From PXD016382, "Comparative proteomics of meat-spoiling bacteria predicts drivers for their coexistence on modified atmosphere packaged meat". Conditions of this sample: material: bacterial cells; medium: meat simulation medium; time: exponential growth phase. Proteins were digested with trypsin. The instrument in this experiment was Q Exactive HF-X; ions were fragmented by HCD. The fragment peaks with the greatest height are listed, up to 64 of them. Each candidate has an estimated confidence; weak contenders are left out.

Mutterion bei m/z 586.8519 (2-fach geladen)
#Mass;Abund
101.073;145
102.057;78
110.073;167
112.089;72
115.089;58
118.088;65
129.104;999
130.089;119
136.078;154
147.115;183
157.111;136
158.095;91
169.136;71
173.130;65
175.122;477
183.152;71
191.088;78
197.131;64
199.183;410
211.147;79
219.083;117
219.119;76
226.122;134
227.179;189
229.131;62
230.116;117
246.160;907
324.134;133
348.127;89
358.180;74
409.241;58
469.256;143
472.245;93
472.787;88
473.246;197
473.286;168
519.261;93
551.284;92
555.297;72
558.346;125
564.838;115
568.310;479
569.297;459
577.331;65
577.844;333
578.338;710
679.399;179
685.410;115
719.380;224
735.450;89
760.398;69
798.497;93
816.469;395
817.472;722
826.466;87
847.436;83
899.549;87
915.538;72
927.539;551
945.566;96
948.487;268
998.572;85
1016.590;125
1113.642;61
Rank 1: RTAIGSVIEAR
Confidence: 0.99
Could also be: nothing close
PTMs: none; Theoretical neutral mass: 1171.6673 Da; Mass error: +18.7 ppm; Intensity explained: 33%; Bonds covered: 6 of 10; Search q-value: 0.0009; From protein: Translation initiation factor IF-2 (infB, A0A1D2K5S3); Position in protein: 449-459; Species: Brochothrix thermosphacta
Identified fragments: 246.160 y2, 578.338 parent-17^2, 927.539 b9, 175.122 y1, 577.844 parent-18^2, 157.111 y1-18, 1016.590 y10, 685.410 b7, 798.497 b8, 158.095 y1-17, 899.549 a9, 998.572 b10, 102.057 immonium E, 358.180 y3-17, 112.089 immonium R-17, 915.538 y9, 229.131 y2-17